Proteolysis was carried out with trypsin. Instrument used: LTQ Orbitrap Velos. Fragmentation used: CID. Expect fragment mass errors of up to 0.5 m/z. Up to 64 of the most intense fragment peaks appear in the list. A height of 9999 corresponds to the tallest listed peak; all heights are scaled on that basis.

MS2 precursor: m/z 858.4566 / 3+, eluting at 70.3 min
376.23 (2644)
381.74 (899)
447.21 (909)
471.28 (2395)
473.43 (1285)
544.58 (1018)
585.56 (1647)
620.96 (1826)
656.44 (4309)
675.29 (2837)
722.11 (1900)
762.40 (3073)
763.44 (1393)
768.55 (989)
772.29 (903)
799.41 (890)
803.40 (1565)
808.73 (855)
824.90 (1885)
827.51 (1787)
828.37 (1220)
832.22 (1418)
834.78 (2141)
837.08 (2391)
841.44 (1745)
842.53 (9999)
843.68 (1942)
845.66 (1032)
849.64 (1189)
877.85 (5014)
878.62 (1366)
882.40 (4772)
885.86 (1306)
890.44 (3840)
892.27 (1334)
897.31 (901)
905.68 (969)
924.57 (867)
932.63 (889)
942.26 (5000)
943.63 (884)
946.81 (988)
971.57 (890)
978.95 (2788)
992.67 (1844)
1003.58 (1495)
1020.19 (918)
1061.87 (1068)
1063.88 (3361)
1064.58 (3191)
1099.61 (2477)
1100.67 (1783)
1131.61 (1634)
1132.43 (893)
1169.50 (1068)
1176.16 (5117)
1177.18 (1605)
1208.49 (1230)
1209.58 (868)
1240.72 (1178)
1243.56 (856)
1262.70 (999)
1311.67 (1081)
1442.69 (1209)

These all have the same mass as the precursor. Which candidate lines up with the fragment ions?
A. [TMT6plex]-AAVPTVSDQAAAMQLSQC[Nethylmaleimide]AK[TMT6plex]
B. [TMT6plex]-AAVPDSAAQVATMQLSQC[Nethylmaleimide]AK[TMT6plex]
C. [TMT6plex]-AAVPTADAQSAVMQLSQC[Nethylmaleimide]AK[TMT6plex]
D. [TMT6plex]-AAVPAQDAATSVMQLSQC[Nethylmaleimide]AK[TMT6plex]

Option A: [TMT6plex]-AAVPTVSDQAAAMQLSQC[Nethylmaleimide]AK[TMT6plex]. b and y ions matched to peaks: 14 for A, 12 for B, 12 for C and 12 for D.

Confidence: very strong
Marked peaks: 376.23 y1; 447.21 y2; 471.28 b3; 585.56 b10^2; 620.96 b11^2; 656.44 b12^2; 675.29 y3; 722.11 b13^2; 768.55 b6; 803.40 y4; 827.51 a7; 842.53 b15^2; 885.86 b16^2; 890.44 y5; 1003.58 y6 or y16^2; 1063.88 b18^2; 1099.61 b19^2; 1131.61 y7; 1132.43 y7 M+1; 1169.50 b10; 1240.72 b11; 1262.70 y8; 1311.67 b12; 1442.69 b13